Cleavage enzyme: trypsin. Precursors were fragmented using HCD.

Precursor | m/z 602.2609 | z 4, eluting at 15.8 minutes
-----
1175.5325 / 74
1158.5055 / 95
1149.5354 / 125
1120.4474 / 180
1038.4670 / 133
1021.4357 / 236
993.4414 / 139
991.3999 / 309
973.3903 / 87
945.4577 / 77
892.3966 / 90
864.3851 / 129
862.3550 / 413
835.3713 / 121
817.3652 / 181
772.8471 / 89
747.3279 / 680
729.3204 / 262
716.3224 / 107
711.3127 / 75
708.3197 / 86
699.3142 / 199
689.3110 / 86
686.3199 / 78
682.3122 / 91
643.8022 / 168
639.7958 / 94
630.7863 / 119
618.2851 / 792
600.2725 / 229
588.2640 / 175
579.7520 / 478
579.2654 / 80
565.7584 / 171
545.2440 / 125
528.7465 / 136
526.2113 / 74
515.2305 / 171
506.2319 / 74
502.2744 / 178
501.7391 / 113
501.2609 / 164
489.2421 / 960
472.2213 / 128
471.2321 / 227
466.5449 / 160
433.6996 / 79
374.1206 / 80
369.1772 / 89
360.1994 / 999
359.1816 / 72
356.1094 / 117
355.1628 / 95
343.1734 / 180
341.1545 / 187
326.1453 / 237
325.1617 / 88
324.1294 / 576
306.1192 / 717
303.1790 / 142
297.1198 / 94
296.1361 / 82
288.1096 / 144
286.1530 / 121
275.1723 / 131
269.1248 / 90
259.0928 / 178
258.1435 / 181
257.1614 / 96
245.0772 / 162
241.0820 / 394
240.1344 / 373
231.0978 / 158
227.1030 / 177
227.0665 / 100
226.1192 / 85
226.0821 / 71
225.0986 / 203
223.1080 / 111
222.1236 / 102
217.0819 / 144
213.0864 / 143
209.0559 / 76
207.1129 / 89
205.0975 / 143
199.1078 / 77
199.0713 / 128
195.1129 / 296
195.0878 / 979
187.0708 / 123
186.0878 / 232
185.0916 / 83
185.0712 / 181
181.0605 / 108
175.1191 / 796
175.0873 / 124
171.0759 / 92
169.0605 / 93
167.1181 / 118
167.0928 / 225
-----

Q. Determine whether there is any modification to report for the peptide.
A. Yes. To be listed: oxidation on W4.

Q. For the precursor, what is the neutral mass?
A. Applying (m/z − 1.00728) × 4 yields 2405.014 Da.

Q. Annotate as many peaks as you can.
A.
175.1191: y1
303.1790: y2
360.1994: y3
489.2421: y4
618.2851: y5
747.3279: y6
862.3550: y7
991.3999: y8
1120.4474: y9
195.0878: b2
324.1294: b3
526.2113: b4
682.3122: b5
433.6996: b7++
515.2305: b8++
1158.5055: b9
579.7520: b9++
643.8022: b10++
708.3197: b11++
772.8471: b12++
286.1530: y2-NH3
343.1734: y3-NH3
471.2321: y4-H2O
472.2213: y4-NH3
600.2725: y5-H2O
729.3204: y6-H2O
973.3903: y8-H2O
306.1192: b3-H2O
506.2319: b8-H2O++
699.3142: b11-H2O++
167.0928: a2
296.1361: a3
169.0605: int. GE-H2O
185.0916: int. PS
186.0878: int. GQ
187.0708: int. GE
217.0819: int. ED-CO
227.0665: int. ED-H2O
231.0978: int. EE-CO
240.1344: int. EK-H2O
241.0820: int. EE-H2O
245.0772: int. ED
258.1435: int. EK
259.0928: int. EE
356.1094: int. EED-H2O
359.1816: int. W[Oxidation]R
374.1206: int. EED
545.2440: int. GEW[Oxidation]R

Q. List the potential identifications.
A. HGEW[Oxidation]RPSYEKEEDEEEGQR (confidence 90%)

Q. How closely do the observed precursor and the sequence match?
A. Using the theoretical m/z of 602.2612, one obtains an error of -0.5 ppm.

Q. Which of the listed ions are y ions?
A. y1, y2, y3, y4, y5, y6, y7, y8 and y9.

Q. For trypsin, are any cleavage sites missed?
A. The missed-cleavage count is 1, with no cut after K10.